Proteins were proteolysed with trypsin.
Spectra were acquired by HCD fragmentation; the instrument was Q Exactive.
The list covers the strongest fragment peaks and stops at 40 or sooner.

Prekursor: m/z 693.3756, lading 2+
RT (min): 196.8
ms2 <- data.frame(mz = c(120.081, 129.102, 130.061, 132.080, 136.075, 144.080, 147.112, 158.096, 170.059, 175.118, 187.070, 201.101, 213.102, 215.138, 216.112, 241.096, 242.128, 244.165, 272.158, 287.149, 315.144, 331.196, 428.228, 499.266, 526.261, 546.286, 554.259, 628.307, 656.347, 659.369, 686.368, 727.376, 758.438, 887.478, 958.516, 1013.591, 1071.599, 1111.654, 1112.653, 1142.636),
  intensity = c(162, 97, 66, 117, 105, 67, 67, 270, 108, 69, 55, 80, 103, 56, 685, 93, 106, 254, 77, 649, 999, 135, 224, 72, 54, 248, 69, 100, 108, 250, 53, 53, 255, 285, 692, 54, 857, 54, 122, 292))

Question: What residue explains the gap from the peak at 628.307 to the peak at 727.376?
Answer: For a gap of 99.069, the match is valine (V), with residue mass 99.068.

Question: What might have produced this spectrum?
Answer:
#1 [Carbamidomethyl]-WAIAEVLSQSPK (prob. 90%)

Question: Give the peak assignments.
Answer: y1-H2O = 129.102, y1 = 147.112, a1 = 216.112, y2 = 244.165, a2 = 287.149, b2 = 315.144, y3 = 331.196, b3 = 428.228, b4 = 499.266, y5 = 546.286, b5 = 628.307, y6 = 659.369, b6 = 727.376, y7 = 758.438, y8 = 887.478, y9 = 958.516, y10 = 1071.599, y11 = 1142.636

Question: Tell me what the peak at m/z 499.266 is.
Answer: Identity of m/z 499.266: b4 - the first 4 residues (WAIA), charge 1+.

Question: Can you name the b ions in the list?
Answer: b2, b3, b4, b5 and b6.

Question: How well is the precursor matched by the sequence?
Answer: Calculated m/z 693.3748 implies an error of +1.1 ppm.

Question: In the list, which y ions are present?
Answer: y1, y2, y3, y5, y6, y7, y8, y9, y10 and y11.